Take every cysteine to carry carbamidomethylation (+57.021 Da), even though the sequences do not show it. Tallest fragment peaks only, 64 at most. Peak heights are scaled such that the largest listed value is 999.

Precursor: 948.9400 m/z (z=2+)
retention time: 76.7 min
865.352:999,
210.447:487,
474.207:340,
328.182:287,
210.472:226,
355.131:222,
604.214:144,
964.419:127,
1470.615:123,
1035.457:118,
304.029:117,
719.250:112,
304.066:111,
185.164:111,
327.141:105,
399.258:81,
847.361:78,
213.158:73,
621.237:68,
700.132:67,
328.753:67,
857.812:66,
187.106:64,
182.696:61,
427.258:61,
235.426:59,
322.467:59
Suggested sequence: VLDVSNSFAVPFDEDDK
Certainty: 0.90
Could also be: n/a
Mods: none
Calculated mass: 1895.8789 Da
Share of listed intensity explained: 63%
Cleavages seen: 7 of 16
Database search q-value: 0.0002
Precursor neutral mass: 1895.865 Da
Order taken from the database: V1-L2, S5-F8, P11-F12, D13-K17
Assignments: 621.24 -> y5, 865.35 -> y7 +PF, 964.42 -> y8 +V, 1035.46 -> y9 +A, 1470.62 -> y13, 213.16 -> b2 +VL, 328.18 -> b3 +D, 427.26 -> b4 +V, 604.21 -> y5-NH3, 847.36 -> y7-H2O, 474.21 -> y8-NH3 2+, 185.16 -> a2, 399.26 -> a4, 187.11 -> int(VS), 719.25 -> int(PFDEDD)

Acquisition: Proteins were digested with trypsin. Mass spectrometer: Q Exactive HF.